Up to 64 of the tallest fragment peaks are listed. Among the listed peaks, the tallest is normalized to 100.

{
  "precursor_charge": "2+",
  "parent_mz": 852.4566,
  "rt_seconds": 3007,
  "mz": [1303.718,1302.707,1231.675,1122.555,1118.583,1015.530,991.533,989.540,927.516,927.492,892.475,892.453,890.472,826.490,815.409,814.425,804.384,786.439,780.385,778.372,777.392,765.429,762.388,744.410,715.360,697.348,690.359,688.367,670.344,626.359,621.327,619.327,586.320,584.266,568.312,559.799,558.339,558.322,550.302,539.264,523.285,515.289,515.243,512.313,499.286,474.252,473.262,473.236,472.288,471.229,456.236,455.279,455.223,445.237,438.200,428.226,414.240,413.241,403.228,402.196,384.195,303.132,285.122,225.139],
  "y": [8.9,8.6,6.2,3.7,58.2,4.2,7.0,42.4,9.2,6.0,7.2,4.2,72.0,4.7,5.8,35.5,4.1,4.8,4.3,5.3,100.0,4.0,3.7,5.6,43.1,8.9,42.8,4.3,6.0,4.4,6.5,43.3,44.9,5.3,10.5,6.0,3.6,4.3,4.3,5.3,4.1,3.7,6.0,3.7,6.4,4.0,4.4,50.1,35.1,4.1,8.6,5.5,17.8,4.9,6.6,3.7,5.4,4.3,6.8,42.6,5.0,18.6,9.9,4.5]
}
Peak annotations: 285.122 is b3-18 | 303.132 is b3 | 384.195 is b4-18 | 402.196 is b4 | 413.241 is internal VAIE | 455.223 is b5-18 | 472.288 is y4 | 473.236 is b5 | 558.322 is a6 | 559.799 is y10(2+) | 568.312 is b6-18 | 586.320 is b6 | 619.327 is y5 | 626.359 is y6-64 | 690.359 is y6 | 697.348 is b7-18 | 715.360 is b7 | 765.429 is y14(2+) | 777.392 is y7 | 786.439 is a8 | 814.425 is b8 | 890.472 is y8 | 927.516 is b9 | 989.540 is y9 | 1118.583 is y10 | 1231.675 is y11 | 1302.707 is y12 | 1303.718 is y12 M+1
Peptide call: SSQVAIEVLSAM[Oxidation]PTVR
Conf.: 0.99
Not ruled out: none found
Calculated monoisotopic mass: 1702.8924 Da | Precursor error: +3.7 ppm | Intensity explained: 80% | Bond coverage: 11 of 15 | From protein: Antigen peptide transporter 1 (TAP1, A6QPZ6) | Stretches of unproven order: P13-R16

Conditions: The sample is from Bos taurus. Microbial cells washed off faeces with tert-butanol/Tween buffer, bead-beaten in SDS lysis buffer, cleaned by SDS-PAGE, in-gel trypsin digestion; nano-LC-MS/MS on a timsTOF Pro. Sample details: material: feces; setting: rewilded free-ranging herd, forest and coastal foraging; extract: microbial cell protein, in-gel tryptic digest. Peptides were produced with trypsin as the protease. Measurements were performed with timsTOF Pro as the instrument.